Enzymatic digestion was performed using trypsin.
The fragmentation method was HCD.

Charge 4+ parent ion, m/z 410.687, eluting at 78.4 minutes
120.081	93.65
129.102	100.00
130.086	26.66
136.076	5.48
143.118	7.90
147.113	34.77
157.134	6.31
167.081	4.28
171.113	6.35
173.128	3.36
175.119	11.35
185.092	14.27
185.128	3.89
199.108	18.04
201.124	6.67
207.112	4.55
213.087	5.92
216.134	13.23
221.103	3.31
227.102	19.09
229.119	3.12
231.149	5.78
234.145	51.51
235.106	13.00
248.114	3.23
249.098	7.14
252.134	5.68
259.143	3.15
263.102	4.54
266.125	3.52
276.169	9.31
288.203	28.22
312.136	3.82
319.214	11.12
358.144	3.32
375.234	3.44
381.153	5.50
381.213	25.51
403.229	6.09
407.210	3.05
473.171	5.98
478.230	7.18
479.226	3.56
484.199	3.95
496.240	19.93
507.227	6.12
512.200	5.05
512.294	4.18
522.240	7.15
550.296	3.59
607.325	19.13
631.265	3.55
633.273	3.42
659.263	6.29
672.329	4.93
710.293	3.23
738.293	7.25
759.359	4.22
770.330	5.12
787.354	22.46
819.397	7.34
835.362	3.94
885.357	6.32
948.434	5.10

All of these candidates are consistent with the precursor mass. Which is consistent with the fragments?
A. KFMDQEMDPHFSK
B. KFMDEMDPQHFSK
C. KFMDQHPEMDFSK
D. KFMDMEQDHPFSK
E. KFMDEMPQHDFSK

The answer is C.

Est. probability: 99%
Explained peaks:
mz,ion
120.08,Imm-F
129.10,y_1-H2O
130.09,y_1-NH3
147.11,y_1
199.11,internal PE-CO
207.11,internal FS-CO
216.13,y_2-H2O
227.10,internal PE
234.15,y_2
235.11,internal FS
259.14,b_2-NH3
263.10,internal DF
266.13,internal QH
276.17,b_2
358.14,internal PEM
381.15,internal DQH
381.21,y_3
407.21,b_3
473.17,internal PEMD
478.23,y_4-H2O
496.24,y_4
507.23,b_8²⁺
522.24,b_4
633.27,b_5-NH3
759.36,a_6
770.33,b_6-NH3
787.35,b_6
835.36,y_7-H2O